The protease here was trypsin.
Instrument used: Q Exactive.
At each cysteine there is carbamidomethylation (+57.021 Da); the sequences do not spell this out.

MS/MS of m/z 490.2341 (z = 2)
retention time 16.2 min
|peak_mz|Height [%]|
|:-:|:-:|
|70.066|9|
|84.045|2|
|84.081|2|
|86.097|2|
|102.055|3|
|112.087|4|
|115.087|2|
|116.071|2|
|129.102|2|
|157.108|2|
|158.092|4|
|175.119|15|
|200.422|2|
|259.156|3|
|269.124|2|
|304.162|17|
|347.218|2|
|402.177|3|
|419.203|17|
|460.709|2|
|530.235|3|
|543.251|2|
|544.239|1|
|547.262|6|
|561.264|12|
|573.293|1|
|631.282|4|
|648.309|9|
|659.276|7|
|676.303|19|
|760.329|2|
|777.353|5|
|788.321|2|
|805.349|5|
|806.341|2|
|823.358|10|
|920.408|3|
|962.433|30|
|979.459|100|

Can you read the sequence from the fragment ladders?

The precursor is at m/z 490.2341, its charge is 2+, and its neutral mass is 978.454 Da.

y ladder, starting at 19.018 for water plus a proton, read from the C-terminus:
y1 175.119: +156.101 = R
y2 304.162: +129.043 = E
y4 561.264: +257.102 = a gap (could be A + W, or C(+57.02) + P, or E + Q, in either order)
y6 823.358: +262.094 = a gap (could be D + F, or M + M, in either order)
How far from the last y ion to MH+? 156.10 = R

Beginning at a proton (1.007), read the b ions from the N-terminus:
b? 419.203: +418.196 = an unresolved gap
b? 547.262: +128.059 = Q
b? 676.303: +129.041 = E
b? 805.349: +129.046 = E
Between the last b ion and the whole peptide (MH+ - H2O): 156.10 = R

Reading, N- to C-terminus: R{262.094}QEER (unresolved stretches are given as masses).

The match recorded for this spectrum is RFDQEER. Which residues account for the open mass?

Gap 262.094 -> FD (262.095)
Peptide mass: 978.452 Da (calculated).

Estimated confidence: high
Annotated peaks: 175.119 y1 +R, 304.162 y2 +E, 561.264 y4 +QE, 823.358 y6 +FD, 419.203 b3 +RFD, 547.262 b4 +Q, 676.303 b5 +E, 805.349 b6 +E, 157.108 y1-H2O, 158.092 y1-NH3, 543.251 y4-H2O, 544.239 y4-NH3, 402.177 b3-NH3, 530.235 b4-NH3, 659.276 b5-NH3, 788.321 b6-NH3, 648.309 a5, 777.353 a6, 979.459 parent, 84.045 immonium E-H2O, 102.055 immonium E, 112.087 immonium R-NH3